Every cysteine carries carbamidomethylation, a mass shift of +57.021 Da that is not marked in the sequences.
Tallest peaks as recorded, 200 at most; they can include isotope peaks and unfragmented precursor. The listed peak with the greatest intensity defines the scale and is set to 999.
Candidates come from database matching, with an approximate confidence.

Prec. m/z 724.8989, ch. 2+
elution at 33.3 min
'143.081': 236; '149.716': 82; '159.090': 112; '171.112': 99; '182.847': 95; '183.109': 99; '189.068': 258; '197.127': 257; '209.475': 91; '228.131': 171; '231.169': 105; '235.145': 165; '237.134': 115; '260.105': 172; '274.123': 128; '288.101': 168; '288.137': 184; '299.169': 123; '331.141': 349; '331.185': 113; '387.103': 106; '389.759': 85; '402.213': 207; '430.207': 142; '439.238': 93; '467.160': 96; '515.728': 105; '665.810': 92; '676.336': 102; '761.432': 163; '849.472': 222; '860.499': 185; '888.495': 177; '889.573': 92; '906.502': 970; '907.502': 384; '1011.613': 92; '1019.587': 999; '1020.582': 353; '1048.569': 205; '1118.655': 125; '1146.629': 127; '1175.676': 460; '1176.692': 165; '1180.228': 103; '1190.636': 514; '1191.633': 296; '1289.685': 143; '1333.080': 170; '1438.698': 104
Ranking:
1. AAMGVLGPRTTYVL (prob. 0.99)
PTMs: none; Elemental formula: C65H109N17O18S; Calculated mass: 1447.7857 Da; Mass error: -1.7 ppm; Explained intensity: 56%; Backbone bonds with an ion: 7 of 13; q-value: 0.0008; Observed mass: 1447.783 Da; Residues the ladder does not order: P8-Y12, V13-L14
Assigned peaks:
y9: 1019.587
y8: 906.502
y11: 1175.676
y8 isotope: 907.502
y9 isotope: 1020.582
b4: 331.141
int MG: 189.068
b2: 143.081
y7: 849.472
a5: 402.213
int MGV: 288.137
y8-H2O: 888.495
int AMG: 260.105
y12-NH3: 1289.685
b5: 430.207
b3: 274.123
y10: 1118.655
y2: 231.169
int LG: 171.112

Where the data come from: Organism(s): Medicago x varia. These are peptides measured without any protease digest.